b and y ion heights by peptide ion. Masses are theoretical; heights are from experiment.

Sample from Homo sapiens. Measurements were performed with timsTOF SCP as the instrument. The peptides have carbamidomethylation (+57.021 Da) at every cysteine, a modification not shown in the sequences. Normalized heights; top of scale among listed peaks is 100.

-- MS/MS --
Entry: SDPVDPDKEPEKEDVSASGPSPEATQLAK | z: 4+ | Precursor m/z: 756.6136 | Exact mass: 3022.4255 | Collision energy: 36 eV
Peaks
#1 331.234|17 "y3"
#2 399.187|36 "b4"
#3 429.240|100 "y8^2"
#4 459.293|23 "y4"
#5 514.214|48 "b5"
#6 521.282|11 "y10^2"
#7 549.793|29 "y11^2"
#8 560.340|41 "y5"
#9 593.309|64 "y12^2"
#10 611.267|35 "b6"
#11 631.377|25 "y6"
#12 726.294|32 "b7"
#13 760.420|54 "y7"
#14 779.391|18 "y16^2"
#15 840.884|43 "b15^2"
#16 854.389|27 "b8"
#17 857.473|44 "y8"
#18 884.400|27 "b16^2"
#19 944.505|30 "y9"
#20 983.432|20 "b9"
#21 991.945|39 "b19^2"
#22 1040.471|45 "b20^2"
#23 1041.557|19 "y10"
#24 1083.987|69 "b21^2"
#25 1098.579|21 "y11"
#26 1466.665|13 "b13"

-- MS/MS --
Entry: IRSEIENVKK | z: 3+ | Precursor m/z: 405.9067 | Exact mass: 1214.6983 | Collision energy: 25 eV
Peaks
#1 243.637|35 "b4^2"
#2 270.192|36 "b2"
#3 275.208|65 "y2"
#4 357.224|45 "b3"
#5 365.727|18 "y6^2"
#6 374.276|28 "y3"
#7 486.267|100 "b4"
#8 488.319|41 "y4"
#9 535.304|25 "b9^2"
#10 551.814|29 "y9^2"
#11 599.351|45 "b5"
#12 617.362|42 "y5"
#13 728.394|37 "b6"
#14 730.446|43 "y6"
#15 842.437|27 "b7"
#16 946.520|24 "y8"

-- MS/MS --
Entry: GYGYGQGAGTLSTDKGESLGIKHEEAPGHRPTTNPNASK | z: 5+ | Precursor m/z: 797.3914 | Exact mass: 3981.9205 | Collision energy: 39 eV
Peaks
#1 234.145|38 "y2"
#2 278.114|67 "b3"
#3 366.188|51 "y7^2"
#4 441.177|31 "b4"
#5 498.198|51 "b5"
#6 516.278|60 "y5"
#7 626.257|61 "b6"
#8 683.278|49 "b7"
#9 688.855|100 "y13^2"
#10 724.374|56 "y14^2"
#11 754.315|60 "b8"
#12 853.416|60 "y16^2"
#13 921.929|10 "b19^2"
#14 921.946|51 "y17^2"
#15 929.469|57 "y9"
#16 985.993|65 "y18^2"
#17 1071.046|40 "y20^2"
#18 1385.697|98 "y26^2"

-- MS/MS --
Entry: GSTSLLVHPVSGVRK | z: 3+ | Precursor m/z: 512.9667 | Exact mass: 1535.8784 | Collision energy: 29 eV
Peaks
#1 333.140|28 "b4"
#2 371.732|75 "y7^2"
#3 402.282|33 "y3"
#4 440.262|74 "y8^2"
#5 459.304|23 "y4"
#6 489.796|27 "y9^2"
#7 496.282|32 "b10^2"
#8 546.336|64 "y5"
#9 546.338|69 "y10^2"
#10 602.880|100 "y11^2"
#11 645.404|22 "y6"
#12 646.396|80 "y12^2"
#13 696.920|21 "y13^2"
#14 742.457|48 "y7"
#15 879.516|22 "y8"
#16 978.584|26 "y9"
#17 1091.668|17 "y10"

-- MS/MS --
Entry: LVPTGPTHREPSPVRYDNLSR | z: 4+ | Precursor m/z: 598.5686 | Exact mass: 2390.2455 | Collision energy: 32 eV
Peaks
#1 375.235|100 "y3"
#2 462.238|50 "y7^2"
#3 489.278|60 "y4"
#4 604.305|78 "y5"
#5 652.341|22 "y11^2"

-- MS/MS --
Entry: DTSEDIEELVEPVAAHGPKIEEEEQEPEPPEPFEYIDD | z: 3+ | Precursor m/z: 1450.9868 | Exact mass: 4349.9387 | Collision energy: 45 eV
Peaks
#1 433.157|48 "b4"
#2 548.183|43 "b5"
#3 898.383|47 "y7"
#4 1032.437|80 "b9"
#5 1221.531|100 "y10"
#6 1260.548|54 "b11"
#7 1452.667|94 "b26^2"
#8 1501.193|8 "b27^2"
#9 1565.715|71 "b28^2"

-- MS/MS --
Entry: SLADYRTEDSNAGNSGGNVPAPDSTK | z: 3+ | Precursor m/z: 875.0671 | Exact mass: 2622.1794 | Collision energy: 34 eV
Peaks
#1 547.272|43 "y5"
#2 626.776|69 "b11^2"
#3 650.810|71 "y14^2"
#4 662.294|47 "b12^2"
#5 715.362|100 "y7"
#6 814.430|25 "y8"
#7 954.920|83 "b19^2"
#8 1038.964|27 "b21^2"
#9 1119.007|55 "y22^2"

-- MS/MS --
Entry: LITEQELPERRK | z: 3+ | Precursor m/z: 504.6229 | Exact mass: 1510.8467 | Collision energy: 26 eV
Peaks
#1 343.209|64 "y5^2"
#2 459.315|34 "y3"
#3 464.272|32 "y7^2"
#4 528.301|57 "y8^2"
#5 592.823|32 "y9^2"
#6 643.347|100 "y10^2"
#7 699.889|75 "y11^2"
#8 827.451|33 "b7"
#9 927.537|47 "y7"